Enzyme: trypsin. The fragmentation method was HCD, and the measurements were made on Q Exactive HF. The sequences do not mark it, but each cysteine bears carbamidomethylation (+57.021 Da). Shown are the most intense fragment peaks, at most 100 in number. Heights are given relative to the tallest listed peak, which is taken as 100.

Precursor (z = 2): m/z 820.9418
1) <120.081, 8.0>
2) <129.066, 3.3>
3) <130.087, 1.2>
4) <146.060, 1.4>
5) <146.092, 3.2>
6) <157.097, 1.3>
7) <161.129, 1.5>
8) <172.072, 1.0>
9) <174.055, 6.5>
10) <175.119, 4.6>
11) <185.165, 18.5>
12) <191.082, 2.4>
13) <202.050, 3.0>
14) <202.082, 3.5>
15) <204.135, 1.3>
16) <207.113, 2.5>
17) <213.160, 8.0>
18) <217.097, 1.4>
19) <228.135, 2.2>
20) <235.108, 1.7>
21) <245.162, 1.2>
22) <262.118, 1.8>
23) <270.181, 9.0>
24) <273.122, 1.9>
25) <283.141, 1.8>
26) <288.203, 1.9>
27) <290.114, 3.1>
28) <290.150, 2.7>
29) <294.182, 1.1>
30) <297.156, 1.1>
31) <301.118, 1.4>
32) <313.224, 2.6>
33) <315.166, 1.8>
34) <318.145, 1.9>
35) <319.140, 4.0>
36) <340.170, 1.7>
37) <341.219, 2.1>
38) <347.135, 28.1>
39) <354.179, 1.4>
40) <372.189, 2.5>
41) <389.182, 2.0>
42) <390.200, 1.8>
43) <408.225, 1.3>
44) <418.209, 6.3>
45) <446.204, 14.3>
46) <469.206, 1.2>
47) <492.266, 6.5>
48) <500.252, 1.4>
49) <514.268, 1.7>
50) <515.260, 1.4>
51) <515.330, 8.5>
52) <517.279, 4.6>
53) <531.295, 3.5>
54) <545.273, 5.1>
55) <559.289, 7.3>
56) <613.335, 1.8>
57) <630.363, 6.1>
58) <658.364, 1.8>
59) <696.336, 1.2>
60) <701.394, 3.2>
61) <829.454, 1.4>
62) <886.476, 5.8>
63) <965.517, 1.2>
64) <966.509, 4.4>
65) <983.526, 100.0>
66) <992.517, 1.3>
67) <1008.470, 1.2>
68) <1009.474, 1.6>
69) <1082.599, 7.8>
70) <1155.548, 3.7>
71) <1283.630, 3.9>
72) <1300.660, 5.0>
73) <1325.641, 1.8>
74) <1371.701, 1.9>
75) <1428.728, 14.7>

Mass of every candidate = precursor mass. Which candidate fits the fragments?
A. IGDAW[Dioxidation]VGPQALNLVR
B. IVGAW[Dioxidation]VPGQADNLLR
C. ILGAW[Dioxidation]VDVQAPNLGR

(B)

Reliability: 0.90
Assignments: 129.066 is GA internal | 157.097 is VG internal | 175.119 is y1 | 185.165 is a2 | 213.160 is b2 | 228.135 is NL internal | 262.118 is AW[Dioxidation]-CO internal | 270.181 is b3 | 283.141 is PGQ internal | 288.203 is y2 | 290.114 is AW[Dioxidation] internal | 290.150 is W[Dioxidation]V-CO internal | 313.224 is a4 | 318.145 is W[Dioxidation]V internal | 341.219 is b4 | 347.135 is GAW[Dioxidation] internal | 354.179 is PGQA internal | 389.182 is AW[Dioxidation]V internal | 446.204 is VGAW[Dioxidation] internal | 469.206 is PGQAD internal | 492.266 is y9²⁺ | 515.330 is y4 | 531.295 is a5 | 559.289 is b5 | 613.335 is y5-NH3 | 630.363 is y5 | 658.364 is b6 | 701.394 is y6 | 829.454 is y7 | 886.476 is y8 | 965.517 is y9-H2O | 966.509 is y9-NH3 | 983.526 is y9 | 1082.599 is y10 | 1283.630 is y11-NH3 | 1300.660 is y11 | 1371.701 is y12 | 1428.728 is y13